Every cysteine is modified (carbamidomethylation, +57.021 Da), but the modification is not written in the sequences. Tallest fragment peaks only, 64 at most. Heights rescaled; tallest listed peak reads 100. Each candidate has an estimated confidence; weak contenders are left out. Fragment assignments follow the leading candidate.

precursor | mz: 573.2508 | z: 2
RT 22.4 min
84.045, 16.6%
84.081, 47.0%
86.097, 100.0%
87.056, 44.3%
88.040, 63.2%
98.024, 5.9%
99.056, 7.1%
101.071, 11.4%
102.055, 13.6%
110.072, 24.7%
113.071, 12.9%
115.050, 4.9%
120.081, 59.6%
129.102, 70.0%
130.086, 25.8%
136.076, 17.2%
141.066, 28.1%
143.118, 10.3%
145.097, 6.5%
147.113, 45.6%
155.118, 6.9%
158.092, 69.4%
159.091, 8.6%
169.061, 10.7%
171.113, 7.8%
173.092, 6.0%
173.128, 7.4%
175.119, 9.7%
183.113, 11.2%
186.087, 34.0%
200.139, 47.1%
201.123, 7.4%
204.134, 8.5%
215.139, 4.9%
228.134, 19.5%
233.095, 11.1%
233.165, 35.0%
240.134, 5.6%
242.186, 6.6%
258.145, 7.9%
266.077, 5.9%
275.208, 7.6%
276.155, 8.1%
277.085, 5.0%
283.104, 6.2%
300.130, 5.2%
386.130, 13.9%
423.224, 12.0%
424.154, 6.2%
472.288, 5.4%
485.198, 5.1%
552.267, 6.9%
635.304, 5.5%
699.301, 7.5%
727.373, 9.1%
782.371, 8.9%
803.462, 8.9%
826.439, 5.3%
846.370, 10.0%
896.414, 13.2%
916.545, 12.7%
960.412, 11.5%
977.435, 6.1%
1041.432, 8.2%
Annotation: 84.05 (imm. E-H2O) | 84.08 (imm. K-NH3) | 87.06 (a1+) | 102.06 (imm. E) | 120.08 (imm. F) | 129.10 (y1-H2O+) | 130.09 (y1-NH3+) | 147.11 (y1+) | 158.09 (a2+) | 169.06 (b2-NH3+) | 186.09 (b2+) | 258.15 (y2-H2O+) | 276.16 (y2+) | 283.10 (b3-NH3+) | 300.13 (b3+) | 423.22 (y3+) | 424.15 (int. FM(+15.99)E) | 552.27 (y4+) | 635.30 (y5-CH4SO+) | 699.30 (y5+) | 782.37 (y6-CH4SO+) | 846.37 (y6+) | 896.41 (y7-CH4SO+) | 960.41 (y7+)
Putative IDs:
1. NANFM(+15.99)EFEK [firm]
Modified residues: oxidation on M5
Molecular formula: C50H72N12O17S
Monoisotopic mass: 1144.4859 Da
Intensity explained: 48%
Bond coverage: 7 of 8
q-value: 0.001
Source protein: Citrate synthase (Cthe_3027, A3DJU4)
Residues: 3-11
Observed mass: 1144.487 Da
Cleavage: one end was not made by the enzyme
Residues whose order the peaks leave open: N1-A2

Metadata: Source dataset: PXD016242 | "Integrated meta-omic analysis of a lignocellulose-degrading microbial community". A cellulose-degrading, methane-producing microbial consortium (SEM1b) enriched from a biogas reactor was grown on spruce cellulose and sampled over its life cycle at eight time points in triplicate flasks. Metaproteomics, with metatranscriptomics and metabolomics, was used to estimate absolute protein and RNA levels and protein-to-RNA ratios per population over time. Sample details: organism: SEM1b microbial consortium (Ruminiclostridium thermocellum, Coprothermobacter proteolyticus, Methanothermobacter thermautotrophicus and others); material: cells from culture; medium: spruce cellulose medium; time: 23 h. The sample was digested using trypsin. The peptide ions were fragmented by HCD; the mass spectrometer was Q Exactive.